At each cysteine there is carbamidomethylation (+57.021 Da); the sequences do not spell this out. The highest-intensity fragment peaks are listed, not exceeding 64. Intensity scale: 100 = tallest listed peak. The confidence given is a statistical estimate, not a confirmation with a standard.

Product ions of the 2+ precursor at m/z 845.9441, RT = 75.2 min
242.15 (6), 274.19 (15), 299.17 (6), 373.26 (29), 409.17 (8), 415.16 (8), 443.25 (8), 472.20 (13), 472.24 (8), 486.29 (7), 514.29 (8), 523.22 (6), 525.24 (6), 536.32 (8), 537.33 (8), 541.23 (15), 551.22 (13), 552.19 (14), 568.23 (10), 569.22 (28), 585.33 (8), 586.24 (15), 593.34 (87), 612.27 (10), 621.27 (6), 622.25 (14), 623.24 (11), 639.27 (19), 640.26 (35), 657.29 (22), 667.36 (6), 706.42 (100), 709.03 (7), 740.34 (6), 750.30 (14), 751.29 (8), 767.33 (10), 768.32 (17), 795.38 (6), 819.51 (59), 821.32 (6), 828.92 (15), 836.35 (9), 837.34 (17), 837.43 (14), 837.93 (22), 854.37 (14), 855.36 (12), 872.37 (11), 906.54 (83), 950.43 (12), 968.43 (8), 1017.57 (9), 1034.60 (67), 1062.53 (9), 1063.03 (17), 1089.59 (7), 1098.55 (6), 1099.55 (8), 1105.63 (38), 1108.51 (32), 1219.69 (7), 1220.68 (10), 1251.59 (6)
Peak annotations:
274.19  y2 +VR
373.26  y3 +V
536.32  y4 +Y
593.34  y5 +G
706.42  y6 +L
819.51  y7 +I
906.54  y8 +S
1034.60  y9 +Q
1105.63  y10 +A
1219.69  y11 +N
667.36  y12^2+ +N
472.20  b4
586.24  b5 +N
657.29  b6 +A
872.37  b8 +QS
1098.55  b10 +IL
1017.57  y9-17
568.23  b5-18
569.22  b5-17
639.27  b6-18
640.26  b6-17
767.33  b7-18
768.32  b7-17
854.37  b8-18
855.36  b8-17
968.43  b9-17
837.43  p-17^2+
837.93  p-17^2+ isotope
1099.55  b10 isotope
Hits:
#1 ELDNNAQSILGYVVR (confidence 0.99)
Modifications: none
Formula: C73H119N21O25
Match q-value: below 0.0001
Neutral mass: 1689.874 Da

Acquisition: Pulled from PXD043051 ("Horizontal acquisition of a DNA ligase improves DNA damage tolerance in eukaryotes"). The analysed material came from Adineta vaga. Conditions of this sample: material: whole animal soluble protein extract. Digestion enzyme: trypsin. Acquisition instrument: timsTOF Pro.